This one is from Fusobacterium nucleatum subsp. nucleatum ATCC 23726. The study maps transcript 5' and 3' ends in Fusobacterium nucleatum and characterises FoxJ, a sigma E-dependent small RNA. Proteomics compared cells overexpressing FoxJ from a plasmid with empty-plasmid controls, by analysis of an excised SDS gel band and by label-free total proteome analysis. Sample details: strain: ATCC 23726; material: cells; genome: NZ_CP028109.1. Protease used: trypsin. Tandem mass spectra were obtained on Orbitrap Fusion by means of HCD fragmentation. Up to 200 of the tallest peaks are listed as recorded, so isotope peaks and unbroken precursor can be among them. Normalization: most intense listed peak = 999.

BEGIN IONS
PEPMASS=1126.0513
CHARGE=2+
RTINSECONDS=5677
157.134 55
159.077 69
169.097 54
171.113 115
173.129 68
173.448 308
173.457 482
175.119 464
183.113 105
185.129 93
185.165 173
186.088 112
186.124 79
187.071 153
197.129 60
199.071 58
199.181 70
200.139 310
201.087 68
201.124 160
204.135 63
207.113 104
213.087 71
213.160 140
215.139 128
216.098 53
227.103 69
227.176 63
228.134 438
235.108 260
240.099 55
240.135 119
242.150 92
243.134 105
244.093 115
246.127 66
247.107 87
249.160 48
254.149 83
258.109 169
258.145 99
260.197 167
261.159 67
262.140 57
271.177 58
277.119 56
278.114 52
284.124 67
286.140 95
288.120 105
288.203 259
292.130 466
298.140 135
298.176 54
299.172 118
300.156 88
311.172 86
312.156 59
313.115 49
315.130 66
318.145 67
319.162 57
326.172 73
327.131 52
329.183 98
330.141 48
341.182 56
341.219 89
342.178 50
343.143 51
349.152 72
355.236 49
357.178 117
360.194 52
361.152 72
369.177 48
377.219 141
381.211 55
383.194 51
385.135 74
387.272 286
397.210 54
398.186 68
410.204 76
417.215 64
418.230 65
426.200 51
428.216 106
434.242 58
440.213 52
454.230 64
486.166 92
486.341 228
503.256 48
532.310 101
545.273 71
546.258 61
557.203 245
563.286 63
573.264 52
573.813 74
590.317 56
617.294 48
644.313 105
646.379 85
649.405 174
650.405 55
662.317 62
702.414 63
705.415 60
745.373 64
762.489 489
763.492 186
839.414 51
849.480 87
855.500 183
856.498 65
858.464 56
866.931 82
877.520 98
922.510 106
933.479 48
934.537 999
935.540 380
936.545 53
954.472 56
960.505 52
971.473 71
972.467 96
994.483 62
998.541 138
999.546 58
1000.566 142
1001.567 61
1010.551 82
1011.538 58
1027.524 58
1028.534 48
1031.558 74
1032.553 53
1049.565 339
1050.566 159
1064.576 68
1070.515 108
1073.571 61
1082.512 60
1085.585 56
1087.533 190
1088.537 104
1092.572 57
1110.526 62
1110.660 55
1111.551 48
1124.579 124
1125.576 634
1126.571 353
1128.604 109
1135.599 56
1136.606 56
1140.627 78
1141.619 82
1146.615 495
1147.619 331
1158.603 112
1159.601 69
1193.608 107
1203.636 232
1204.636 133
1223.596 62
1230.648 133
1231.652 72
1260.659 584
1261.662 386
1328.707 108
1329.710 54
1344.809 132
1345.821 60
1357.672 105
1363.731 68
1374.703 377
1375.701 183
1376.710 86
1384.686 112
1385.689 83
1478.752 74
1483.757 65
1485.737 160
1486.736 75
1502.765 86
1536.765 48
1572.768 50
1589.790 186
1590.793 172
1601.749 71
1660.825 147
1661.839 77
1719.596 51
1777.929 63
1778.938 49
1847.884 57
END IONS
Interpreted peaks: 175.119 [y1], 288.203 [y2], 387.272 [y3], 486.341 [y4], 649.405 [y5], 762.489 [y6], 877.520 [y7], 934.537 [y8], 1049.565 [y9], 1146.615 [y10], 1203.636 [y11], 1260.659 [y12], 1374.703 [y13], 1502.765 [y14], 1589.790 [y15], 1660.825 [y16], 235.108 [b2], 292.130 [b3], 662.317 [b7], 271.177 [y2-NH3], 1031.558 [y9-H2O], 1128.604 [y10-H2O], 1357.672 [y13-NH3], 1485.737 [y14-NH3], 1572.768 [y15-NH3], 573.264 [b6-H2O], 207.113 [a2], 159.077 [internal AS], 171.113 [internal GL], 185.165 [internal VI-CO], 187.071 [internal GE], 201.087 [internal EA], 213.087 [internal PN(deam)], 213.160 [internal VI], 216.098 [internal SQ], 228.134 [internal GLG], 240.099 [internal GEA-H2O], 242.150 [internal AGL], 258.109 [internal GEA], 286.140 [internal GDL], 288.120 [internal EAS], 299.172 [internal AGLG], 300.156 [internal LGE], 327.131 [internal GGPN(deam)], 330.141 [internal SQN], 357.178 [internal GLGE], 385.135 [internal PN(deam)GD], 650.405 [y5 M+1], 763.492 [y6 M+1], 935.540 [y8 M+1], 936.545 [y8 M+2], 1032.553 [y9-H2O M+1], 1050.566 [y9 M+1], 1147.619 [y10 M+1], 1204.636 [y11 M+1], 1261.662 [y12 M+1], 1375.701 [y13 M+1], 1376.710 [y13 M+2], 1486.736 [y14-NH3 M+1], 1590.793 [y15 M+1], 1661.839 [y16 M+1]
Proposed peptide: YAGLGEASQNGGPN(deam)GDLYVVIR
ID confidence: 99%
Other possibilities: nothing close
Mods: deamidation on N14; Molecular formula: C98H151N27O34; Error: -1.6 ppm; Intensity explained: 48%; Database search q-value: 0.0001; Source protein: Chaperone protein DnaJ (dnaJ, Q8RH03); Taxon: Fusobacterium nucleatum; Precursor neutral mass: 2250.088 Da